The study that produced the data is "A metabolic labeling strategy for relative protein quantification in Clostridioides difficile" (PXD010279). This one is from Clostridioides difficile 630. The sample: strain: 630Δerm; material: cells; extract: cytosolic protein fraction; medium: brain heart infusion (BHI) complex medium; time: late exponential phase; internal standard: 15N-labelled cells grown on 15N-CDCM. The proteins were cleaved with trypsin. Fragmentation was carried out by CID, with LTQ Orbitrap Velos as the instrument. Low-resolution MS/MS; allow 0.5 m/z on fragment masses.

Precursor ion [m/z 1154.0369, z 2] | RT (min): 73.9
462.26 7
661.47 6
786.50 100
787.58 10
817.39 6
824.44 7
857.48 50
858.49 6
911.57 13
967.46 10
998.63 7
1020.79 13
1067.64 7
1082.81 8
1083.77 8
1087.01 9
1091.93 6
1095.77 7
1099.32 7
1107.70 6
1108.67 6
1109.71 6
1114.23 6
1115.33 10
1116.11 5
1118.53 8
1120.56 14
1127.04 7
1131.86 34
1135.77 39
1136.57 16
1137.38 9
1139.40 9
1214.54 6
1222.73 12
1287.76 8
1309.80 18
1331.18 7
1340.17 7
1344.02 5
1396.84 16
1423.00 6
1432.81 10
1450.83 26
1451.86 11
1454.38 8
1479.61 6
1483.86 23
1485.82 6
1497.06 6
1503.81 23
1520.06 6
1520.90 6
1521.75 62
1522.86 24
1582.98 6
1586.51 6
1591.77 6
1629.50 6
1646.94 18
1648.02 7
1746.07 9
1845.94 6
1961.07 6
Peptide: DADIFVYSSSSDYAPNLDSIK (99%)
PTMs: none
Chemical formula: C102H151N23O38
Calculated mass: 2306.0590 Da
Error: +0.1 ppm
Bond coverage: 12 of 20
Fragment annotation: 661.47 is b6; 786.50 is y7; 787.58 is y7 M+1; 857.48 is y8; 858.49 is y8 M+1; 911.57 is b8; 998.63 is b9; 1020.79 is y9; 1067.64 is b10-H2O; 1135.77 is y10; 1222.73 is y11; 1287.76 is b12; 1309.80 is y12; 1396.84 is y13; 1432.81 is b13-H2O; 1450.83 is b13; 1451.86 is b13 M+1; 1483.86 is y14; 1503.81 is b14-H2O; 1521.75 is b14; 1522.86 is b14 M+1; 1646.94 is y15; 1648.02 is y15 M+1; 1746.07 is y16; 1845.94 is b17; 1961.07 is b18